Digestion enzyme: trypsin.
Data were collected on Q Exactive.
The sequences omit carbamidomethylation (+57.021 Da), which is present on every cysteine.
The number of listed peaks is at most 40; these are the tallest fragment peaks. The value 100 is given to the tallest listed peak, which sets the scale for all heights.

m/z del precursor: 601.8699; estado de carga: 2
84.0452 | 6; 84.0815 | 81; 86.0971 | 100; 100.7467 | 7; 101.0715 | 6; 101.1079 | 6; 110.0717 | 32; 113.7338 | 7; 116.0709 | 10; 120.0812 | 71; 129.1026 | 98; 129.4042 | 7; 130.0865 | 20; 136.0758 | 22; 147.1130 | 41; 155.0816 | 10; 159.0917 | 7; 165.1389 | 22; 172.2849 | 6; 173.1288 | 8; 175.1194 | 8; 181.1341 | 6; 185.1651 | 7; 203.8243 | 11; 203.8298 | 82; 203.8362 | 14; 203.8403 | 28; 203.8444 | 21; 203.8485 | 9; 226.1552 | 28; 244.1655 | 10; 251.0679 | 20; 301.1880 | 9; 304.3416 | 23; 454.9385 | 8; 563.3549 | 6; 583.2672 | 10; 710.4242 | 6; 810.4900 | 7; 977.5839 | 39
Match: KPPGIFGLFVK - very strong, 99%
Precursor error: +2.4 ppm
Explained intensity: 55%
Bond coverage: 5 of 10
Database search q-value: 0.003
Assignments:
ion	m/z
L/I immonium	86.0971
y1-H2O+	129.1026
K-NH3 immonium	84.0815
F immonium	120.0812
y1+	147.1130
y9+	977.5839
b2+	226.1552
y1-NH3+	130.0865
b8+	810.4900
y5+	563.3549
y6+	710.4242
a1+	101.1079